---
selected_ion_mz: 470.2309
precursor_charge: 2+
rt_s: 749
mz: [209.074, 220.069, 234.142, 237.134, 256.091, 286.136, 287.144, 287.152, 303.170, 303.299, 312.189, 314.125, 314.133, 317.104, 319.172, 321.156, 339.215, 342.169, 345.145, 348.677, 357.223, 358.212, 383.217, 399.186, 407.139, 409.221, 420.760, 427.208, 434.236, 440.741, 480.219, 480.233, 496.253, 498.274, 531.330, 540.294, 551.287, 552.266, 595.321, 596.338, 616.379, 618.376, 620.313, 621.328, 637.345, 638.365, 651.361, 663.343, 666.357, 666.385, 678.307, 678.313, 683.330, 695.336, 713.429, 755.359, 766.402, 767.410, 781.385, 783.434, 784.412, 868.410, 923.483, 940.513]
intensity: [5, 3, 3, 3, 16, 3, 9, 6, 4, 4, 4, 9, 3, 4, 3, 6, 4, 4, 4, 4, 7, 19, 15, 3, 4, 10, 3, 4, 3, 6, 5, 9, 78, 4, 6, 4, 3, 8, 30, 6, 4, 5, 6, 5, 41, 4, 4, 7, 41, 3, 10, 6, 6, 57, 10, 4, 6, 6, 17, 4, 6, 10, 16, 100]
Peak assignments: 409.221 (y3+); 496.253 (y4+); 595.321 (y5+); 666.357 (y6+); 781.385 (y7+); 868.410 (y8+); 345.145 (b4+); 321.156 (y2-NH3+); 256.091 (b3-H2O+)
Likeliest peptide: ASDAVSAYR
Estimated confidence: 99%
Modifications: none | Monoisotopic mass: 938.4458 Da | Matched intensity: 30% | Source protein: Hypothetical cytochrome c-type biogenesis protein (BruAb1_0626, Q57ED3) | Position in protein: 171-179 | Organism: Brucella abortus | Precursor neutral mass: 938.447 Da | Residues the ladder does not order: A7-R9
Looks chimeric with: FRPLHDR, 2+, precursor 470.76. Ions: 427.208 (y3+); 540.294 (y4+); 637.345 (y5+); 766.402 (b6+)

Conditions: The material is from Brucella abortus. Experimental condition: material: cell lysate; extract: Strep-tag affinity pull-down of MpcA (MagStrep XT beads). Digestion enzyme: trypsin. The experiment used timsTOF Pro as its mass spectrometer.